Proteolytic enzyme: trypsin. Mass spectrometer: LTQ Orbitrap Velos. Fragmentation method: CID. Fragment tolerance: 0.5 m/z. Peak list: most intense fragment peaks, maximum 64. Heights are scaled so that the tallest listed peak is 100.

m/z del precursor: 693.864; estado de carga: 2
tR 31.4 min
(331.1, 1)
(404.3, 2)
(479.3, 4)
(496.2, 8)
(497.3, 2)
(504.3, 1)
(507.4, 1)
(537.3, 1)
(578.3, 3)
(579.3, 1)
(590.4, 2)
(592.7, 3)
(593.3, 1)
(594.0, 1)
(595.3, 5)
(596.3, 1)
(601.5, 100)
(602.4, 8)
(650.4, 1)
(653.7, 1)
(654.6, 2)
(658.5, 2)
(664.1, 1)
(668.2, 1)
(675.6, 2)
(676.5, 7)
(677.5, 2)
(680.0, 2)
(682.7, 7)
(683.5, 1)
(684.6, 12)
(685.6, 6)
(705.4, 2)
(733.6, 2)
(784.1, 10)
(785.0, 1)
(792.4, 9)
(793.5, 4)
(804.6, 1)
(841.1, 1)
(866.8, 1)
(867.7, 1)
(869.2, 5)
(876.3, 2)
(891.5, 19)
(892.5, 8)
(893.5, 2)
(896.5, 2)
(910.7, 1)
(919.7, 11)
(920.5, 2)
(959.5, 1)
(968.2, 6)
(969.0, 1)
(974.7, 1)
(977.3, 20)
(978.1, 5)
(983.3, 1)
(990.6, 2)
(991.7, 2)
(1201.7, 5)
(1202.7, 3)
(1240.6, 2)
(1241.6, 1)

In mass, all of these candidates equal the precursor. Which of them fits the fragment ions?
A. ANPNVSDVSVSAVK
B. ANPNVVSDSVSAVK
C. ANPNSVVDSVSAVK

B fits best.

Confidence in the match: 99%
Fragment ions: 601.5 (y12^2+) | 891.5 (y9) | 684.6 (parent-H2O^2+) | 792.4 (y8) | 496.2 (b5) | 892.5 (y9 13C) | 1201.7 (y12) | 595.3 (b6) | 479.3 (b5-NH3) | 793.5 (y8 13C) | 1202.7 (y12 13C) | 578.3 (b6-NH3) | 1240.6 (b13) | 658.5 (y13^2+) | 497.3 (b5 13C) | 705.4 (y7) | 590.4 (y6) | 579.3 (b6-NH3 13C) | 596.3 (b6 13C) | 1241.6 (b13 13C)